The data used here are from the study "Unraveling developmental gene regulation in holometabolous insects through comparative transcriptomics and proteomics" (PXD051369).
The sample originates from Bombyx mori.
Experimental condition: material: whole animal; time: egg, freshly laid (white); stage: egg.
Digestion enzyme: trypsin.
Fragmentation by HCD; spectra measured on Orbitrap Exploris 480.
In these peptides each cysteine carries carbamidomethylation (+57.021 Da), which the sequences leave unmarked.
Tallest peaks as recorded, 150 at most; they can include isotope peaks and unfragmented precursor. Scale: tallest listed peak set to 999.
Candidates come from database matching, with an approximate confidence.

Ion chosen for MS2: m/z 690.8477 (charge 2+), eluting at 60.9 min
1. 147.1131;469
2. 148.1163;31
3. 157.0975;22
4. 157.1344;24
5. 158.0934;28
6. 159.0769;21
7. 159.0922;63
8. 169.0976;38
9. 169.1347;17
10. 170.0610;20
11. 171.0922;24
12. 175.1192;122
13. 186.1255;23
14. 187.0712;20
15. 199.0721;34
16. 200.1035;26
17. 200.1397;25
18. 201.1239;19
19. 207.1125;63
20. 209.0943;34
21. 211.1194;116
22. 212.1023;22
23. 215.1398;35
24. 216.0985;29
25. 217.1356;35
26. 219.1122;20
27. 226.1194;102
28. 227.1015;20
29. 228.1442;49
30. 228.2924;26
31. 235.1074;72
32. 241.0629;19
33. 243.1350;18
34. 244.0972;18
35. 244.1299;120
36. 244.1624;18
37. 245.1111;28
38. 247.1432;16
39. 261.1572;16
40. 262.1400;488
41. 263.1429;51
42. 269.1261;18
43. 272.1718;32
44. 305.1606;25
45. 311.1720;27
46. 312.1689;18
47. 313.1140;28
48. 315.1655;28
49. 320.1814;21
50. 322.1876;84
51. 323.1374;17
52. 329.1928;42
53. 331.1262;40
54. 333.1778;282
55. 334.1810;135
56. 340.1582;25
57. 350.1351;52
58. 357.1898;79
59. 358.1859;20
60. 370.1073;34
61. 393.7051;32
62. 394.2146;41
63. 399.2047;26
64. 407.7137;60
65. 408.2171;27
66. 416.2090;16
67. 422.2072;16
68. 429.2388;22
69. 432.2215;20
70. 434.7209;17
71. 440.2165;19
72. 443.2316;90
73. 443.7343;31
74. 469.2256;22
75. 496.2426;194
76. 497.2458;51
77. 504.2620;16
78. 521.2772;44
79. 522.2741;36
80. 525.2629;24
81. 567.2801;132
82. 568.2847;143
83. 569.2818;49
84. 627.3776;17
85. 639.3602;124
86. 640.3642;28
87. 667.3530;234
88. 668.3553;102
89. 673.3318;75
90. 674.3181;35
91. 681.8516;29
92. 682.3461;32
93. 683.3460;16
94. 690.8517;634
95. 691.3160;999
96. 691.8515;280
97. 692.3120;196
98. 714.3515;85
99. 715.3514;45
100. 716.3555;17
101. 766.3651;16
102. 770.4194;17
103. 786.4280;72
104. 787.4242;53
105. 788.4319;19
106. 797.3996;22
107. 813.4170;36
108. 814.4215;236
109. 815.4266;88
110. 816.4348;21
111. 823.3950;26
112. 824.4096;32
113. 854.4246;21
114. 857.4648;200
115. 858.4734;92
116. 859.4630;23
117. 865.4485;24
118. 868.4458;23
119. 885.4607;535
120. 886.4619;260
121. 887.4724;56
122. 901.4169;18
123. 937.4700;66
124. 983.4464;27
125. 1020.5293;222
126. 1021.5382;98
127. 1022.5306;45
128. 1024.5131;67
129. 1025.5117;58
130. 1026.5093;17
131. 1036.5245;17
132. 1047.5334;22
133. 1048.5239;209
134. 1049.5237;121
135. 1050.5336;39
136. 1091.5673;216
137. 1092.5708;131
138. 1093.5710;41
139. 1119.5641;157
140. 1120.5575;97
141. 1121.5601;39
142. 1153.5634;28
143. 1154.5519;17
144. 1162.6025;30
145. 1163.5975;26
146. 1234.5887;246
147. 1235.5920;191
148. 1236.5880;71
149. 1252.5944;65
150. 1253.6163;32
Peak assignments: y(1) +K (147.11) | y(2) +D (262.14) | y(3) +A (333.18) | y(4) +Y (496.24) | y(5) +A (567.28) | y(6) +F (714.35) | y(7) +V (813.42) | y(9) +PN (1024.51) | y(10) +E (1153.56) | b(2) +AR (228.14) | b(3) +E (357.19) | b(5) +PN (568.28) | b(6) +V (667.35) | b(7) +F (814.42) | b(7)++ (407.71) | b(8) +A (885.46) | b(8)++ (443.23) | b(9) +Y (1048.52) | b(10) +A (1119.56) | b(11) +D (1234.59) | y(2)-H2O (244.13) | y(2)-NH3 (245.11) | y(3)-H2O (315.17) | b(2)-NH3 (211.12) | b(3)-NH3 (340.16) | b(7)-NH3 (797.40) | b(7)-NH3++ (399.20) | b(8)-NH3++ (434.72) | a(3) (329.19) | a(6) (639.36) | a(7) (786.43) | a(8) (857.46) | a(9) (1020.53) | a(10) (1091.57) | p-H2O++ (681.85) | p-NH3++ (682.35) | p++ (690.85) | internal-AD-CO (159.08) | internal-AD (187.07) | internal-AY-CO (207.11) | internal-EP-H2O (209.09) | internal-PN (212.10) | internal-FA (219.11) | internal-EP (227.10) | internal-AY (235.11) | internal-VF (247.14) | internal-PNV (311.17) | internal-YAD (350.14) | internal-EPNV (440.22) | internal-REPN (497.25) | y(1) iso1 (148.12) | y(2) iso1 (263.14) | y(3) iso1 (334.18) | b(7)++ iso1 (408.22) | b(8)++ iso1 (443.73) | a(6) iso1 (640.36) | b(6) iso1 (668.36) | y(6) iso1 (715.35) | y(6) iso2 (716.36) | a(7) iso1 (787.42) | a(7) iso2 (788.43) | b(7) iso1 (815.43) | b(7) iso2 (816.43) | a(8) iso1 (858.47) | b(8) iso1 (886.46) | b(8) iso2 (887.47) | a(9) iso1 (1021.54) | y(9) iso1 (1025.51) | y(9) iso2 (1026.51) | b(9) iso1 (1049.52) | b(9) iso2 (1050.53) | a(10) iso1 (1092.57) | a(10) iso2 (1093.57) | b(10) iso1 (1120.56) | b(10) iso2 (1121.56) | b(11) iso1 (1235.59) | b(11) iso2 (1236.59)
Interpretation: AREPNVFAYADK [99%]
PTMs: none | Molecular formula: C62H93N17O19 | Calculated monoisotopic mass: 1379.6834 Da | Error: -1.8 ppm | Explained intensity: 69% | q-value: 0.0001 | Observed mass: 1379.681 Da